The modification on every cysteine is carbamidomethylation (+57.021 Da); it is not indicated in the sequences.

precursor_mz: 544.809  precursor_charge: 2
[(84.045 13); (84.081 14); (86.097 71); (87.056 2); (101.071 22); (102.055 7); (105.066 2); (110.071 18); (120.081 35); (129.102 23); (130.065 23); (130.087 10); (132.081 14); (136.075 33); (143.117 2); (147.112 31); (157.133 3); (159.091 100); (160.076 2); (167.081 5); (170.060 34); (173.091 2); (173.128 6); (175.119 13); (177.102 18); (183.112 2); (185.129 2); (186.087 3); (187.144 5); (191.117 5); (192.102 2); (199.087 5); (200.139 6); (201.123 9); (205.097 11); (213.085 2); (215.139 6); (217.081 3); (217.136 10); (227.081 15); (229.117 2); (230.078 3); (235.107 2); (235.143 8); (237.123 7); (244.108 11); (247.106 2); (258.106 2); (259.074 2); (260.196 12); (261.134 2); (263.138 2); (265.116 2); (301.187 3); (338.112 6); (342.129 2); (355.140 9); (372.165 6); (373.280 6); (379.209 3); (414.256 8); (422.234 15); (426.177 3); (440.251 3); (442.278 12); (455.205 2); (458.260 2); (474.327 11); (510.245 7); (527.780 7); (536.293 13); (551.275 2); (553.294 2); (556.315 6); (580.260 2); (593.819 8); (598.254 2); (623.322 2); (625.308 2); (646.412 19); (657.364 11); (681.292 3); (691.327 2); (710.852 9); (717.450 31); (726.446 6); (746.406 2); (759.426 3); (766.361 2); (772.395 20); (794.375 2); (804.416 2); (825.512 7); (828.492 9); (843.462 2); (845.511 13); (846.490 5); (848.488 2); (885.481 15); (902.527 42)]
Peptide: WGQATATLLK 99%
PTMs: none
Calculated mass: 1087.6026 Da
Matched intensity: 49%
Cleavages seen: 8 of 9
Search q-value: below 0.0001
From protein: palmitoyl-protein hydrolase (A0A7M7G4V1)
Measured neutral mass: 1087.603 Da
Peak annotations: 84.045 [Imm-Q-NH3] | 84.081 [Imm-K-NH3] | 86.097 [Imm-L/I] | 101.071 [Imm-Q] | 129.102 [y(1)-H2O] | 130.087 [y(1)-NH3] | 147.112 [y(1)] | 159.091 [Imm-W] | 173.091 [internal AT] | 186.087 [internal GQ] | 187.144 [internal TL-CO] | 215.139 [internal TL] | 244.108 [b(2)] | 260.196 [y(2)] | 355.140 [b(3)-NH3] | 372.165 [b(3)] | 373.280 [y(3)] | 414.256 [y(8)-H2O++] | 426.177 [b(4)-NH3] | 474.327 [y(4)] | 536.293 [p-NH3++] | 598.254 [b(6)-NH3] | 646.412 [y(6)] | 717.450 [y(7)] | 845.511 [y(8)] | 902.527 [y(9)]

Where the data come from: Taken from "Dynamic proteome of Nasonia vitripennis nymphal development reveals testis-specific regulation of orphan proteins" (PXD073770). The sample derives from Nasonia vitripennis. Enzyme used for proteolysis: trypsin. Instrument | Q Exactive HF.